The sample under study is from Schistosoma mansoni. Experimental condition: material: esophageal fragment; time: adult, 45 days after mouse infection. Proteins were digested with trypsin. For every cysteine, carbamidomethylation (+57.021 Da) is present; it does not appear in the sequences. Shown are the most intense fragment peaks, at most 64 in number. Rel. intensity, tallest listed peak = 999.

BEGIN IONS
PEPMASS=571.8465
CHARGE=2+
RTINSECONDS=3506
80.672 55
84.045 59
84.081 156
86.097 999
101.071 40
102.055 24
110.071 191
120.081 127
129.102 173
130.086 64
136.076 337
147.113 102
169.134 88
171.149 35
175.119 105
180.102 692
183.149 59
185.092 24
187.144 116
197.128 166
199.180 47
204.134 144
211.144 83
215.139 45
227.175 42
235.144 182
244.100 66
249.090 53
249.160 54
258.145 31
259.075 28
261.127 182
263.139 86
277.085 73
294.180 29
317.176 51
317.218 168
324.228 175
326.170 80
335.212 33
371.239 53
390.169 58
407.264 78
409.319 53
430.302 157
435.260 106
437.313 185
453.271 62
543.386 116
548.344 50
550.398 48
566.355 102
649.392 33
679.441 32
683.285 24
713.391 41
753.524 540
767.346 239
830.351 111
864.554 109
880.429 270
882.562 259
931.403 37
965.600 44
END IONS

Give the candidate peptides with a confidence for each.
LM[Oxidation]EPILLLGK (prob. 0.99)

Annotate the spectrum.
147.113 is y_1, 204.134 is y_2, 317.218 is y_3, 430.302 is y_4, 543.386 is y_5, 753.524 is y_7, 882.562 is y_8, 261.127 is b_2, 390.169 is b_3, 713.391 is b_6, 129.102 is y_1-H2O, 130.086 is y_1-NH3, 864.554 is y_8-H2O, 965.600 is y_9-CH4SO, 197.128 is b_2-CH4SO, 326.170 is b_3-CH4SO, 649.392 is b_6-CH4SO, 324.228 is int. PIL, 437.313 is int. PILL, 453.271 is int. EPIL, 550.398 is int. PILLL, 84.045 is E-H2O immonium, 84.081 is K-NH3 immonium, 86.097 is L/I immonium, 102.055 is E immonium

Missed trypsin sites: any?
None present.

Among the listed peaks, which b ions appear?
b2, b3 and b6.

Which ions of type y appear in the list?
y1, y2, y3, y4, y5, y7 and y8.

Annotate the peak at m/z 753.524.
m/z: 753.524 | Ion: y_7 | Description: the last 7 residues (PILLLGK), charge 1+